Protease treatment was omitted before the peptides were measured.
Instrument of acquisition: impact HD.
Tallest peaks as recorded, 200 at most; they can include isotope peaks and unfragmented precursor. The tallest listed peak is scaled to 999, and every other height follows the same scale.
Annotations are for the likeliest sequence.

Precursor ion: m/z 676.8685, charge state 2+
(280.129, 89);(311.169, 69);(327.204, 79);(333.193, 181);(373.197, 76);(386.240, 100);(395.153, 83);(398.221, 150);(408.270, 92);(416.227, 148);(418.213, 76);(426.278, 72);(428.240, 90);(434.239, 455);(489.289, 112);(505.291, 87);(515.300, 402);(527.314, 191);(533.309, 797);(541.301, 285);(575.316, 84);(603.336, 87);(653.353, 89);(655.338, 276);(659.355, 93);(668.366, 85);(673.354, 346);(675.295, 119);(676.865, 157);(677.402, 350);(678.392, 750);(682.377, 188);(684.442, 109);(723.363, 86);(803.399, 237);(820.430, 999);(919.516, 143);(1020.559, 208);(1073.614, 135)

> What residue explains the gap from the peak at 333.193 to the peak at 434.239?
The spacing comes out at 101.046. That corresponds to threonine (T), residue mass 101.048.

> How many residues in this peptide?
Residue count: 12.

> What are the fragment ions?
280.13: y2
327.20: int. PKT
333.19: b3
386.24: int. GKTV
395.15: y3
416.23: b4-H2O
426.28: int. KTVP
434.24: b4
515.30: b5-H2O
533.31: b5
541.30: int. PKTVD
603.34: y11++
655.34: int. PKTVDN
668.37: precursor-NH3++
676.87: precursor++
723.36: y6
803.40: y7-NH3
820.43: y7
919.52: y8
1020.56: y9
1073.61: b10

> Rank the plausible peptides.
* FGKTVPKTVDNF (confident)

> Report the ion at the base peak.
At m/z 820.430: y7, corresponding to the last 7 residues (PKTVDNF), charge 1+.